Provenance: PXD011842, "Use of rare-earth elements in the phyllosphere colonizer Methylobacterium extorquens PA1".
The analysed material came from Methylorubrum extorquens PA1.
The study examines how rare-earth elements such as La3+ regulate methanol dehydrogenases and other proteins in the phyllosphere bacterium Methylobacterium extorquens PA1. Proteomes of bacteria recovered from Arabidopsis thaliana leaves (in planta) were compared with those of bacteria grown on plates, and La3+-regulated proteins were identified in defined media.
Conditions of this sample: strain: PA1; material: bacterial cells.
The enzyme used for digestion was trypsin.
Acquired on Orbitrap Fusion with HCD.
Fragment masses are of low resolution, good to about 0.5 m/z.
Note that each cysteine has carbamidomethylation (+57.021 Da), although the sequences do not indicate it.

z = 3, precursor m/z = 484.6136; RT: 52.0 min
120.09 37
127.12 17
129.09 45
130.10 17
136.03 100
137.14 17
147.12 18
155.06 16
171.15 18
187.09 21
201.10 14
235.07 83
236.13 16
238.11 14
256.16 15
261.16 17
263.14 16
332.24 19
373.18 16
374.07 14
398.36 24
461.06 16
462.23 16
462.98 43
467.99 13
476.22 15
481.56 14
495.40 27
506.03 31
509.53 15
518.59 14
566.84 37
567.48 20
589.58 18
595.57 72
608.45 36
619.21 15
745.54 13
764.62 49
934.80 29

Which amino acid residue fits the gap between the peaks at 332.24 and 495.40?
The observed gap, 163.16, agrees with the residue mass of tyrosine (Y), 163.06.

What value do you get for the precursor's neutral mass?
Neutral mass = 3 × (m/z − 1.00728) = 1450.819 Da.

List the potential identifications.
VYGPTGIGVLYGKK (very strong, 99%)

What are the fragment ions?
y1-H2O: 129.09
immonium Y: 136.03
y1: 147.12
a2: 235.07
b2: 263.14
y3: 332.24
b8++: 373.18
y9++: 467.99
y4: 495.40
y10-H2O++: 509.53
y10++: 518.59
y11++: 566.84
b12++: 589.58
y12++: 595.57
y5: 608.45
b8: 745.54
y7: 764.62
y9: 934.80

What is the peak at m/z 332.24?
The ion y3 gives the peak at m/z 332.24; it corresponds to the last 3 residues (GKK), charge 1+.

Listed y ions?
y1, y3, y4, y5, y7, y9, y10, y11 and y12.

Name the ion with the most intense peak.
The peak at m/z 136.03 is the ion immonium Y, which here means the immonium ion of tyrosine.